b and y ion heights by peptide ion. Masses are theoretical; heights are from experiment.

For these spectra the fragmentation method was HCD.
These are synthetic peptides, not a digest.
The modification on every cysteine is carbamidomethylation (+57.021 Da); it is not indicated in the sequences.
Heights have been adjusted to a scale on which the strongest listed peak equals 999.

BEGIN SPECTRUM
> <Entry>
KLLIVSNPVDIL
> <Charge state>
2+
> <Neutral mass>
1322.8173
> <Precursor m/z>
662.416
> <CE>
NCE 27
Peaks
132.102   50 [y1]
242.186   20 [b2]
245.186   200 [y2]
355.270   60 [b3]
360.213   30 [y3]
384.753   30 [b7^2+]
433.279   110 [b8^2+]
468.354   290 [b4]
482.813   70 [b9^2+]
540.327   340 [b10^2+]
556.334   120 [y5]
567.423   310 [b5]
596.869   50 [b11^2+]
654.455   50 [b6]
670.377   10 [y6]
757.409   20 [y7]
768.498   450 [b7]
856.477   10 [y8]
865.551   10 [b8]
964.619   240 [b9]
1079.646   999 [b10]
1192.730   100 [b11]
END SPECTRUM

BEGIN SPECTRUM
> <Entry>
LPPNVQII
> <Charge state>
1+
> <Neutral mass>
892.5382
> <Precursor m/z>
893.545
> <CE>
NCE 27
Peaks
211.144   210 [b2]
308.197   30 [b3]
373.245   30 [y3]
422.240   90 [b4]
521.308   490 [b5]
649.367   629 [b6]
683.409   210 [y6]
762.451   679 [b7]
780.461   999 [y7]
END SPECTRUM

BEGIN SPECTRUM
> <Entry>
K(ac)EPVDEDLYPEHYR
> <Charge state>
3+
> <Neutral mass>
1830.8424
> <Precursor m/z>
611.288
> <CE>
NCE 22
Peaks
300.155   130 [b2]
351.172   60 [y5^2+]
432.704   20 [y6^2+]
489.246   20 [y7^2+]
611.280   999 [y9^2+]
668.794   10 [y10^2+]
701.337   130 [y5]
766.854   569 [y12^2+]
831.376   20 [y13^2+]
855.373   40 [b7]
864.400   20 [y6]
968.457   50 [b8]
1131.521   10 [b9]
END SPECTRUM

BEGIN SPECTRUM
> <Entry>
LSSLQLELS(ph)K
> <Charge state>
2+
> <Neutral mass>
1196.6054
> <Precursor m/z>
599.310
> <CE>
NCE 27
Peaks
147.113   190 [y1]
201.123   999 [b2]
288.155   150 [b3]
314.111   110 [y2]
401.239   70 [b4]
427.195   90 [y3]
542.768   100 [y9^2+]
556.238   130 [y4]
669.322   360 [y5]
771.425   100 [b7]
797.380   180 [y6]
910.465   190 [y7]
997.497   749 [y8]
1084.529   470 [y9]
END SPECTRUM

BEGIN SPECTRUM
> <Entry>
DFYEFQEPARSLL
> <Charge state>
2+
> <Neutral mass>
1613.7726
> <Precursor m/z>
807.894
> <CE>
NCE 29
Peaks
132.102   30 [y1]
245.186   40 [y2]
263.103   430 [b2]
426.166   330 [b3]
488.319   80 [y4]
530.793   20 [y9^2+]
555.209   290 [b4]
559.356   40 [y5]
642.288   20 [b10^2+]
656.409   999 [y6]
685.804   20 [b11^2+]
702.277   90 [b5]
785.452   430 [y7]
830.336   40 [b6]
913.510   430 [y8]
959.378   70 [b7]
1060.579   470 [y9]
1189.621   230 [y10]
1283.569   30 [b10]
1352.684   70 [y11]
1370.601   30 [b11]
END SPECTRUM

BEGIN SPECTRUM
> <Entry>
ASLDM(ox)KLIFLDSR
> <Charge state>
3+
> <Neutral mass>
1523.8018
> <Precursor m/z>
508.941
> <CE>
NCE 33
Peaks
159.076   180 [b2]
175.119   90 [y1]
245.635   20 [y4^2+]
262.151   939 [y2]
319.169   40 [y5^2+]
377.178   350 [y3]
388.205   20 [b7^2+]
490.262   420 [y4]
496.300   50 [y8^2+]
534.223   40 [b5]
569.818   130 [y9^2+]
627.332   170 [y10^2+]
632.336   10 [b11^2+]
637.330   999 [y5]
662.318   80 [b6]
683.874   90 [y11^2+]
727.390   90 [y12^2+]
750.414   460 [y6]
775.402   220 [b7]
863.499   280 [y7]
888.486   50 [b8]
991.594   70 [y8]
END SPECTRUM

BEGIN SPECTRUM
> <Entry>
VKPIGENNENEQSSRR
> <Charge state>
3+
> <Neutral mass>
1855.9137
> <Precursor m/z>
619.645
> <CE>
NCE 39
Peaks
175.119   280 [y1]
228.171   60 [b2]
438.718   90 [y7^2+]
560.260   60 [y9^2+]
617.282   200 [y10^2+]
633.343   30 [y5]
681.803   50 [y11^2+]
710.314   939 [y12^2+]
766.856   430 [y13^2+]
815.382   999 [y14^2+]
876.428   50 [y7]
END SPECTRUM

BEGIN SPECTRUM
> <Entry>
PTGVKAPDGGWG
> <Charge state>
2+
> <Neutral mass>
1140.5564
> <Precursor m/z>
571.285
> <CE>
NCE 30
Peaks
199.108   420 [b2]
256.129   150 [b3]
262.119   300 [y2]
355.198   200 [b4]
412.219   40 [b9^2+]
440.730   170 [b10^2+]
483.293   50 [b5]
533.769   360 [b11^2+]
554.330   200 [b6]
588.241   440 [y6]
659.278   240 [y7]
766.409   70 [b8]
787.373   220 [y8]
823.431   130 [b9]
880.452   999 [b10]
886.442   60 [y9]
943.463   689 [y10]
1044.511   460 [y11]
END SPECTRUM

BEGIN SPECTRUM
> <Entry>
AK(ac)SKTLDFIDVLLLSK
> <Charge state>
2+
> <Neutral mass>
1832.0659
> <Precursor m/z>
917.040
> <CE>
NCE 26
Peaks
147.113   90 [y1]
234.145   390 [y2]
242.150   529 [b2]
329.182   260 [b3]
347.229   360 [y3]
457.277   90 [b4]
460.313   270 [y4]
523.798   40 [b9^2+]
558.325   250 [b5]
573.397   160 [y5]
581.311   639 [b10^2+]
630.845   999 [b11^2+]
671.409   220 [b6]
672.465   260 [y6]
687.387   799 [b12^2+]
743.929   250 [b13^2+]
752.953   240 [y13^2+]
786.436   290 [b7]
787.492   220 [y7]
796.469   619 [y14^2+]
800.471   80 [b14^2+]
843.987   90 [b15^2+]
881.522   170 [y15^2+]
900.576   110 [y8]
933.504   90 [b8]
1046.588   140 [b9]
1047.645   390 [y9]
1161.615   260 [b10]
1162.672   470 [y10]
1260.683   130 [b11]
1275.756   420 [y11]
1373.767   230 [b12]
1376.804   549 [y12]
1486.852   190 [b13]
1504.899   70 [y13]
1591.931   350 [y14]
1599.936   120 [b14]
END SPECTRUM

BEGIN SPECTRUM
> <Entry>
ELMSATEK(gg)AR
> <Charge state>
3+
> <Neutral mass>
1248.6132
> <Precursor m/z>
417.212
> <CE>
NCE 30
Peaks
175.119   420 [y1]
243.134   230 [b2]
244.651   40 [y3^2+]
246.156   569 [y2]
309.172   50 [y4^2+]
359.696   519 [y5^2+]
395.214   150 [y6^2+]
438.730   200 [y7^2+]
488.294   909 [y3]
504.251   90 [y8^2+]
532.244   20 [b5]
617.337   889 [y4]
718.384   999 [y5]
789.421   410 [y6]
876.453   430 [y7]
END SPECTRUM

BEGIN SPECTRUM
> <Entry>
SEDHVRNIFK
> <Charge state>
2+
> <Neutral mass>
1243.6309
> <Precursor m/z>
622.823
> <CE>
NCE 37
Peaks
147.113   579 [y1]
217.082   140 [b2]
294.181   390 [y2]
332.109   50 [b3]
362.672   230 [b6^2+]
419.694   999 [b7^2+]
457.272   320 [y7^2+]
469.168   270 [b4]
476.236   300 [b8^2+]
514.785   110 [y8^2+]
521.308   50 [y4]
549.770   30 [b9^2+]
568.236   70 [b5]
579.307   30 [y9^2+]
677.409   210 [y5]
724.337   140 [b6]
776.478   260 [y6]
838.380   639 [b7]
913.537   180 [y7]
951.464   280 [b8]
1028.564   170 [y8]
1098.533   100 [b9]
END SPECTRUM

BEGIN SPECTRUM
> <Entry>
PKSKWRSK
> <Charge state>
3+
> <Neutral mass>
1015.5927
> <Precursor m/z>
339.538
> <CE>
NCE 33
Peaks
147.113   450 [y1]
157.097   30 [b3^2+]
226.155   130 [b2]
234.145   70 [y2]
288.666   40 [y4^2+]
352.714   100 [y5^2+]
390.246   140 [y3]
396.230   260 [y6^2+]
460.277   150 [y7^2+]
576.325   999 [y4]
704.420   290 [y5]
791.452   839 [y6]
END SPECTRUM